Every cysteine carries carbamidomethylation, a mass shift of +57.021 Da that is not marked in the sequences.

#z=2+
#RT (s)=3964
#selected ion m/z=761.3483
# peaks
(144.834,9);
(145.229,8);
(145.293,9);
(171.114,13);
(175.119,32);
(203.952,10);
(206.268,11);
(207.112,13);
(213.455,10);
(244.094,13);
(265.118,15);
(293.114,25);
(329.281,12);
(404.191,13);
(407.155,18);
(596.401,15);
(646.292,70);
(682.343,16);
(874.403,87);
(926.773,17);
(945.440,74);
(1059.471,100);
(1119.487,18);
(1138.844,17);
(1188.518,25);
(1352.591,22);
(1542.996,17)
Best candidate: VAYENALDNQNDR [99%]
Elemental formula: C62H96N20O25
Theoretical neutral mass: 1520.6855 Da
Intensity explained: 70%
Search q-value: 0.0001
Protein: SHSP domain-containing protein (Bd1268, Q6MNI6)
Stretches of unproven order: V1-A2, L7-D8, N9-Q10, N11-D12
What each peak is: 175.119: y1 | 404.191: y3 | 646.292: y5 | 874.403: y7 | 945.440: y8 | 1059.471: y9 | 1188.518: y10 | 171.114: b2 | 244.094: int. EN | 265.118: int. YE-CO | 293.114: int. YE | 407.155: int. YEN

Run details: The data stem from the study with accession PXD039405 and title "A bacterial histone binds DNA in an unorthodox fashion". Conditions of this sample: organism: Bdellovibrio bacteriovorus; material: cells; extract: whole cell extract; method: Q Exactive, HCD, 120 min gradient. Protein cleavage by trypsin. For these spectra the fragmentation method was HCD.